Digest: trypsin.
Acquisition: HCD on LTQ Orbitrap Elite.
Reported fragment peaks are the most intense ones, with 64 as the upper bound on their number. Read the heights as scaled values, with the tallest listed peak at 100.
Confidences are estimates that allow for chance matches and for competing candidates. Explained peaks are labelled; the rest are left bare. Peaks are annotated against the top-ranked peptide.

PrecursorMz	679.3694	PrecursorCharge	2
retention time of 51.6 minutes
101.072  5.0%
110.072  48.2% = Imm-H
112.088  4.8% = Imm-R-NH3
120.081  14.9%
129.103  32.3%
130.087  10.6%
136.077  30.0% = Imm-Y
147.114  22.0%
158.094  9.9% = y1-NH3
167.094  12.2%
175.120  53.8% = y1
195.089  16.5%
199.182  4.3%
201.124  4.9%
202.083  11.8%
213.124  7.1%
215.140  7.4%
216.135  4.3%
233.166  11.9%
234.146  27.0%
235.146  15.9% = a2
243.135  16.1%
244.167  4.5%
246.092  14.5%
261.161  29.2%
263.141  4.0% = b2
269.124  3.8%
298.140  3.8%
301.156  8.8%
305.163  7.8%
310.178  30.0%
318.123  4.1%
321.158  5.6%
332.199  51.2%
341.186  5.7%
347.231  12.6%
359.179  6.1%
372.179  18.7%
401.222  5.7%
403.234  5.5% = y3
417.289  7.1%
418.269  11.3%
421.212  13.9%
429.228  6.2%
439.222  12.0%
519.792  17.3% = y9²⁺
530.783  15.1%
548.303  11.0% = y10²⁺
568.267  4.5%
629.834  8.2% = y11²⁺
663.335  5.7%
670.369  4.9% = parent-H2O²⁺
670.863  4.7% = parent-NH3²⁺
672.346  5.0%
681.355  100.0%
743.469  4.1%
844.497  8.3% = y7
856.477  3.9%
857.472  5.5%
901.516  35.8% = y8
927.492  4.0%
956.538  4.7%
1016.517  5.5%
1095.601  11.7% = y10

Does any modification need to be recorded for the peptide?
No reportable modification.

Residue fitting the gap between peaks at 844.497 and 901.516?
Spacing 57.019 -> glycine (G), residue mass 57.021.

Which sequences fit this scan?
VYGHGTNLIIDR (0.99)

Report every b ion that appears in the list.
b2.

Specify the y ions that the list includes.
y1, y3, y7, y8, y9, y10 and y11.

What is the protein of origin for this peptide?
ethanolamine kinase (CAALFM_C701320WA, A0A1D8PQT6), residues 248 to 259.

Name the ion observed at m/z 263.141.
At m/z 263.141: b2, corresponding to the first 2 residues (VY), charge 1+.